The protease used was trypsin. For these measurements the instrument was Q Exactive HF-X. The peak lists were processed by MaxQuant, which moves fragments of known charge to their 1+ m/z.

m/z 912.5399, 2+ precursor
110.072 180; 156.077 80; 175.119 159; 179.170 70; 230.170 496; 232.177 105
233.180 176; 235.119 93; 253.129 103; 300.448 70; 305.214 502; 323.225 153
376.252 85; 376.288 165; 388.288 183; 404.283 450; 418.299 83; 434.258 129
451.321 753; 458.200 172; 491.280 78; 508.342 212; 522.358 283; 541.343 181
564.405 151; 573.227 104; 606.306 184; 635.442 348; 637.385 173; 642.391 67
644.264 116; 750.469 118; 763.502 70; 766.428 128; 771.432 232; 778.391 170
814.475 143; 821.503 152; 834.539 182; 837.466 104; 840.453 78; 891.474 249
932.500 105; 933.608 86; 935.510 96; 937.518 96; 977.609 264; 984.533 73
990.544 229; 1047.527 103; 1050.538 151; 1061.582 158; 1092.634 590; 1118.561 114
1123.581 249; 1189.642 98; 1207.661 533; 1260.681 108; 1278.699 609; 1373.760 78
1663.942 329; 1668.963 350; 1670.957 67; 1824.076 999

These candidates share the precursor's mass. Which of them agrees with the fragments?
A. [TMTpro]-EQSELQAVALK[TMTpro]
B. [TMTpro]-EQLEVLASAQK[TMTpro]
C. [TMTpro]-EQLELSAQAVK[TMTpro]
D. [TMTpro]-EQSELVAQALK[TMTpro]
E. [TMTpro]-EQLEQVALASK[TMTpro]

(D)
Matched b and y ion counts: 10 for A, 3 for B, 3 for C, 14 for D and 4 for E.

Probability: 0.99
Fragment ions: 451.321 -> y1 +K[TMTpro] | 564.405 -> y2 +L | 635.442 -> y3 +A | 763.502 -> y4 +Q | 834.539 -> y5 +A | 933.608 -> y6 +V | 434.258 -> b1 +[TMTpro]-E | 778.391 -> b4 +QSE | 891.474 -> b5 +L | 990.544 -> b6 +V | 1061.582 -> b7 +A | 1189.642 -> b8 +Q | 1260.681 -> b9 +A | 1373.760 -> b10 +L | 1824.076 -> parent | 305.214 -> cleaved tag